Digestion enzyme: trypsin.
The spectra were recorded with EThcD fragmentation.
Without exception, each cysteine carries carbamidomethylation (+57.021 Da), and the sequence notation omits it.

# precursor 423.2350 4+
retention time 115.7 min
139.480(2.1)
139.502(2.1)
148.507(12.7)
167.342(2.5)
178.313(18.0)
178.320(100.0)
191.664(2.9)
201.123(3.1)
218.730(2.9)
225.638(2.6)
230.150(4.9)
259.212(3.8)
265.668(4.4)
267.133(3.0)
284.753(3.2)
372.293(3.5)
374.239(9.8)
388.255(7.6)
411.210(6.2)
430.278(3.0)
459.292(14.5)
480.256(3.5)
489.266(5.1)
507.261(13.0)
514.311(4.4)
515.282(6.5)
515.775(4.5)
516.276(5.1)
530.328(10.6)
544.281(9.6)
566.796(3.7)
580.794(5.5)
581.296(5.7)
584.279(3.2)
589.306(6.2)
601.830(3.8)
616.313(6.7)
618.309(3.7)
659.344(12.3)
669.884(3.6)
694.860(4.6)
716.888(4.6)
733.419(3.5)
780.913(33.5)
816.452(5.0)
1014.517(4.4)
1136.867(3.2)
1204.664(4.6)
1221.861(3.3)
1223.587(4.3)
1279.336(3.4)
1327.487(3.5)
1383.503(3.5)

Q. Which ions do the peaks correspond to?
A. y3 +LQK 388.26, y4 +A 459.29, y4^2 230.15, y5 +A 530.33, y5^2 265.67, z5 514.31, z11^2 601.83, z12^2 +D 659.34, b9^2 507.26, b10^2 +F 580.79, b11^2 +A 616.31, c2 +LK 259.21, c3 +D 374.24, c4 +D 489.27, c5 +E 618.31, c8^2 +LVE 480.26, c9^2 +A 515.78, c10^2 +F 589.31, c13^2 +AAL 716.89, c14^2 +Q 780.91, z7+H 733.42, c9^2+i 516.28, b10^2+i 581.30

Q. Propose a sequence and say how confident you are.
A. LKDDELVEAFAALQK
Probability correct: 0.90